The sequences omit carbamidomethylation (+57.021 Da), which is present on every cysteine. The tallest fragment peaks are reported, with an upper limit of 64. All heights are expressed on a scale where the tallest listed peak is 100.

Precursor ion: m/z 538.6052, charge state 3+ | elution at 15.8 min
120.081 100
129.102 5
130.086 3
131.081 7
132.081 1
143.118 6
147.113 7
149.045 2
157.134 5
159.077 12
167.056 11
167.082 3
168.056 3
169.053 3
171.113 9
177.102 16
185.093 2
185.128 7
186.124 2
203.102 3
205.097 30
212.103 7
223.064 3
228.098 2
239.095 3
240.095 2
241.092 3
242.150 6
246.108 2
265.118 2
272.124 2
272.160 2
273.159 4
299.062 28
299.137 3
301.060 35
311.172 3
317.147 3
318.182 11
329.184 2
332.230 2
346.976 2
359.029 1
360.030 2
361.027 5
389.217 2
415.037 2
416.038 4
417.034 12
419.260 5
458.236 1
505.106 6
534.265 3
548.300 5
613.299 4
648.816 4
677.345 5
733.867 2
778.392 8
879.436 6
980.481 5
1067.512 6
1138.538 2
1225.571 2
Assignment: FGLASASTTTEESGKK
Certainty: 0.99
Also possible: none
Modified residues: none | Calculated monoisotopic mass: 1612.7944 Da | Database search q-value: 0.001 | Source protein: Nuclear pore complex protein Nup153 (nup153.S, A0A1L8FSD4) | Precursor neutral mass: 1612.794 Da
Fragment assignments:
imm F	120.081
y1-18	129.102
y1-17	130.086
int AS-28	131.081
int GL-28	143.118
y1	147.113
int LA-28	157.134
int AS	159.077
int GL	171.113
a2	177.102
int TT-18	185.093
int LA	185.128
int GK	186.124
int TT	203.102
b2	205.097
int SAS-18	228.098
int GLA	242.150
int SAS	246.108
int LAS	272.160
int ASAS	317.147
b3	318.182
int GLAS	329.184
y3	332.230
b4	389.217
y4	419.260
b5-18	458.236
y10^2	534.265
y5	548.300
y12^2	613.299
y13^2	648.816
y6	677.345
y15^2	733.867
y7	778.392
y8	879.436
y9	980.481
y10	1067.512
y11	1138.538
y12	1225.571

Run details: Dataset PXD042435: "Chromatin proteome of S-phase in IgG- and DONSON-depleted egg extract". The sample originates from Xenopus laevis. Experimental condition: material: egg extract replicating chromatin; fraction: band 04. Proteolytic enzyme: trypsin. Instrument of acquisition: Orbitrap Fusion Lumos.